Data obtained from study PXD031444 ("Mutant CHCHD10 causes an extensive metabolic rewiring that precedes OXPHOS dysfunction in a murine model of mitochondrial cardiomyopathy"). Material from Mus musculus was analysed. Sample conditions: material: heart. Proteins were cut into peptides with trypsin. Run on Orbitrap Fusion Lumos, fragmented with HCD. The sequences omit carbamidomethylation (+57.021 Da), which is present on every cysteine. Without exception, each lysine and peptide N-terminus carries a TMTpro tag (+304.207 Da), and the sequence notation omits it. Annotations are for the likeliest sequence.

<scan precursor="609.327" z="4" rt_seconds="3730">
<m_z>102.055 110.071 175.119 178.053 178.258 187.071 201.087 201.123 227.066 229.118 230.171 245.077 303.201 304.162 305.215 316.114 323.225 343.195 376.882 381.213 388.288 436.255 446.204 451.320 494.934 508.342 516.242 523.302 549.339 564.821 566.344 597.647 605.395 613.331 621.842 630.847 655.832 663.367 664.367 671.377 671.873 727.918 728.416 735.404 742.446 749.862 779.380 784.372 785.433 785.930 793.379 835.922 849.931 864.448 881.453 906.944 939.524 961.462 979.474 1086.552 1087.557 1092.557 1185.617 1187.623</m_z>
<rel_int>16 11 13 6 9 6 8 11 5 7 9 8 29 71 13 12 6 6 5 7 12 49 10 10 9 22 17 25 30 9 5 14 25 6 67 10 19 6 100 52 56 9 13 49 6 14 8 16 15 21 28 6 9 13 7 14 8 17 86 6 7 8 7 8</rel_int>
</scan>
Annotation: y1 +R at 175.119; y2 +E at 304.162; y4 +PD at 516.242; y6++ +PK at 523.302; y9++ +VN[Ammonia-loss]T at 671.873; y10++ +I at 728.416; y11++ +D at 785.930; b1 +M at 436.255; b2 +L at 549.339; b3 +D at 664.367; b4 +A at 735.404; b5 +E at 864.448; b6 +D at 979.474; b7 +I at 1092.557; y7-H2O++ at 564.821; y8-H2O++ at 613.331; b6-H2O at 961.462; int DA at 187.071; int AE at 201.087; int LD-CO at 201.123; int ED-H2O at 227.066; int LD at 229.118; int ED at 245.077; int DAE at 316.114; int PKPD at 742.446; imm. E at 102.055; tag ion at 305.215
Rank 1: MLDAEDIVN[Ammonia-loss]TPKPDER - weak
Observed mass: 2433.279 Da